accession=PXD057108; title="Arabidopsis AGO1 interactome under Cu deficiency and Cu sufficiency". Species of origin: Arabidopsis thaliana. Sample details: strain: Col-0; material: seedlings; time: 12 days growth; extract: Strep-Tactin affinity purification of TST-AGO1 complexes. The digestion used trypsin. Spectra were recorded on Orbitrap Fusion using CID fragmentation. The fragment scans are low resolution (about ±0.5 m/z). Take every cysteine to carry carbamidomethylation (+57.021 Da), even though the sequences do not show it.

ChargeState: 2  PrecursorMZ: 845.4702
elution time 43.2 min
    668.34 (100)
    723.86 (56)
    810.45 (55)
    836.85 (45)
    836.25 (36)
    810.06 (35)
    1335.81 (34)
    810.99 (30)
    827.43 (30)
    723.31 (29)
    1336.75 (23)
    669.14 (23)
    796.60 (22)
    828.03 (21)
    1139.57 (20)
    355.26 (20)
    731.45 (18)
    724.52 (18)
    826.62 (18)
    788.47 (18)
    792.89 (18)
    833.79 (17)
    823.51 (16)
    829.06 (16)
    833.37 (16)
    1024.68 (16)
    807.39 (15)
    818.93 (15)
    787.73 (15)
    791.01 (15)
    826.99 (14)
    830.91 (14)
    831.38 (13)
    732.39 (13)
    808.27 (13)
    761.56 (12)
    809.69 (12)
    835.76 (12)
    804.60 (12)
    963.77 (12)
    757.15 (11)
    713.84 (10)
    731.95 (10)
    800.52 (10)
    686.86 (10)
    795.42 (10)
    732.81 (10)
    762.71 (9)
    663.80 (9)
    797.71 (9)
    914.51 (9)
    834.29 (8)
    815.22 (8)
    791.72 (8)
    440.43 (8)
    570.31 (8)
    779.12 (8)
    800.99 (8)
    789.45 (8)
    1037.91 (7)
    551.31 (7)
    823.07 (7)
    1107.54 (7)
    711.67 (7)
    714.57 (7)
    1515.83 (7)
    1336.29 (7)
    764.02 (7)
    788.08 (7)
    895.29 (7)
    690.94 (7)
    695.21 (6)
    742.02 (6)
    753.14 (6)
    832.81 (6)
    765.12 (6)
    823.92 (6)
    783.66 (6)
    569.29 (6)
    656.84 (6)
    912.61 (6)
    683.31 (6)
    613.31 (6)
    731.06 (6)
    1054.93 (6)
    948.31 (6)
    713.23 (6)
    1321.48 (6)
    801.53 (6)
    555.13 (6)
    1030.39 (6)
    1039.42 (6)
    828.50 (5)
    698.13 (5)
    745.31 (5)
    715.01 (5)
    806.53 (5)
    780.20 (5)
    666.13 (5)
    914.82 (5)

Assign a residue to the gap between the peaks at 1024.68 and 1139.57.
Delta = 114.89; match: aspartate (D) (residue mass 115.03).

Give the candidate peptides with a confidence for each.
1) LLQPVDEVLNEHKR (99%)

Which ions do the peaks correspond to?
440.43 is y3, 569.29 is y4, 683.31 is y5, 796.60 is y6, 1024.68 is y8, 1139.57 is y9, 570.31 is y9^2, 1335.81 is y11, 668.34 is y11^2, 355.26 is b3, 795.42 is b7, 1515.83 is b13, 836.85 is precursor-H2O^2, 797.71 is y6 M+1